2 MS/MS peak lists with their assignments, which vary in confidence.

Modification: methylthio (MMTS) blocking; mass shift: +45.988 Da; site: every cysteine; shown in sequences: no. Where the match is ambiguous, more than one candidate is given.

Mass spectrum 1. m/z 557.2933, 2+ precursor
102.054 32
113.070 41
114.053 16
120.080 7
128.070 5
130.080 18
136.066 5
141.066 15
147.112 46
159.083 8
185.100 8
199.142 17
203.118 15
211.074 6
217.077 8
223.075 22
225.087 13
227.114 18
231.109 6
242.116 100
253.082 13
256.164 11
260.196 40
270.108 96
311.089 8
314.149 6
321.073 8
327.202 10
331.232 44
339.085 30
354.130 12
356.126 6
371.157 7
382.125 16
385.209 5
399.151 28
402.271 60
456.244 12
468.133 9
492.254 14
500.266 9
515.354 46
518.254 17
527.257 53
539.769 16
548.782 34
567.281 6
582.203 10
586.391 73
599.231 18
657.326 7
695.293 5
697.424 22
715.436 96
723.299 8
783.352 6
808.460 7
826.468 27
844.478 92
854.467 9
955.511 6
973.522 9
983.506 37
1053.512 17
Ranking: {"[+26.0157]-NEEEALAALK": "75%", "something else": "25%"}
Annotation:
- 147.112: y1 +K
- 260.196: y2 +L
- 331.232: y3 +A
- 402.271: y4 +A
- 515.354: y5 +L
- 586.391: y6 +A
- 715.436: y7 +E
- 844.478: y8 +E
- 973.522: y9 +E
- 141.066: b1 +[+26.0157]-N
- 270.108: b2 +E
- 399.151: b3 +E
- 599.231: b5 +EA
- 783.352: b7 +LA
- 697.424: y7-18
- 826.468: y8-18
- 955.511: y9-18
- 253.082: b2-17
- 382.125: b3-17
- 582.203: b5-17
- 695.293: b6-17
- 113.070: a1
- 242.116: a2
- 371.157: a3
- 548.782: precursor-17^2
- 256.164: internal ALA
- 327.202: internal ALAA
- 385.209: internal EALA
- 102.054: immonium E

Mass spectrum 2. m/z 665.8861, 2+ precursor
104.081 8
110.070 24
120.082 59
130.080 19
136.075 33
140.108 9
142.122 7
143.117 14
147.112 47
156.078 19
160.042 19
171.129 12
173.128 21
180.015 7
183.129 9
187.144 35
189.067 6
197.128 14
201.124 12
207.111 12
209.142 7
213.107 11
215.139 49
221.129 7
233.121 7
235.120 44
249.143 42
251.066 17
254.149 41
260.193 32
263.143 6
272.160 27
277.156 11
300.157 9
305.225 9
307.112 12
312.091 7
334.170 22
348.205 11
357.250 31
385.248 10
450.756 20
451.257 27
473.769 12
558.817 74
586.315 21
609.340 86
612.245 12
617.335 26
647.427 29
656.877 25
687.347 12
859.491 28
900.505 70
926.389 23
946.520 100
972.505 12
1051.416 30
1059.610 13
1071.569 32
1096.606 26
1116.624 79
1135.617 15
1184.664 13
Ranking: {"LTGLSDADKAVLK": "90%"}
Annotation:
- 147.112: y1 +K
- 260.193: y2 +L
- 859.491: y8
- 946.520: y9 +S
- 473.769: y9^2
- 1059.610: y10 +L
- 1116.624: y11 +G
- 558.817: y11^2
- 609.340: y12^2 +T
- 215.139: b2 +LT
- 272.160: b3 +G
- 385.248: b4 +L
- 972.505: b10
- 1071.569: b11 +V
- 1184.664: b12 +L
- 197.128: b2-18
- 254.149: b3-18
- 187.144: a2
- 357.250: a4
- 656.877: precursor-18^2
- 173.128: internal LS-28
- 201.124: internal LS

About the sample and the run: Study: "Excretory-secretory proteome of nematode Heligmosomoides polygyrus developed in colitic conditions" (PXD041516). The sample comes from Heligmosomoides polygyrus bakeri. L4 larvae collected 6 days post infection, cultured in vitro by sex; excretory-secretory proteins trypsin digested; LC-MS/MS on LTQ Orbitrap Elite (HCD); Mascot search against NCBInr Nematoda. The sample was digested using trypsin. Instrument = LTQ Orbitrap Elite.